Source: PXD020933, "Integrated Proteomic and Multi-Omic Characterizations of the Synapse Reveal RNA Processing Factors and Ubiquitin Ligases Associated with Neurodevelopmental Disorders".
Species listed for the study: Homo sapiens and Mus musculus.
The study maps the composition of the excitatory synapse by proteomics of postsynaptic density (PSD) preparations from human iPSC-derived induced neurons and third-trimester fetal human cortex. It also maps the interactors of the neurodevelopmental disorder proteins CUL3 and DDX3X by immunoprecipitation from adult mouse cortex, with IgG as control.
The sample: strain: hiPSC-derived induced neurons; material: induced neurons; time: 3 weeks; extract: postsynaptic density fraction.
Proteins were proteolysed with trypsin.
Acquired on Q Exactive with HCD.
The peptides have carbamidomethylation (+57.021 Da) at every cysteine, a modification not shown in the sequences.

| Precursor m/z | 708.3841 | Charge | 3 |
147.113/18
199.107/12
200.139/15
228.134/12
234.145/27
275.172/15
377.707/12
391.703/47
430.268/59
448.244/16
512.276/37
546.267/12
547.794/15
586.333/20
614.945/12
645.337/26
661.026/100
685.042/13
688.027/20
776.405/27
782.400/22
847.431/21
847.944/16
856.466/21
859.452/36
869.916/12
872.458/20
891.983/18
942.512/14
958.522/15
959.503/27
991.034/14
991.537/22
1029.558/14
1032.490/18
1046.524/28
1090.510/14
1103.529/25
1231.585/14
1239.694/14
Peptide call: AAPTASGKAEPLAVGKEDPVSK [99%]
Modified residues: none | Intensity explained: 46% | Backbone bonds with an ion: 11 of 21 | Protein match: G protein-regulated inducer of neurite outgrowth 1 (GPRIN1, Q7Z2K8) | Protein positions: 535-556 | Measured neutral mass: 2122.130 Da
Ion assignments:
147.113 → y1
228.134 → int(AVG)
234.145 → y2
430.268 → y4
547.794 → b12^2
661.026 → y20^3
847.944 → y17-NH3^2
856.466 → y17^2
859.452 → y8
891.983 → y18^2
942.512 → y19^2
958.522 → y9
991.034 → y20^2
991.537 → y20^2 M+1
1029.558 → y10
1239.694 → y12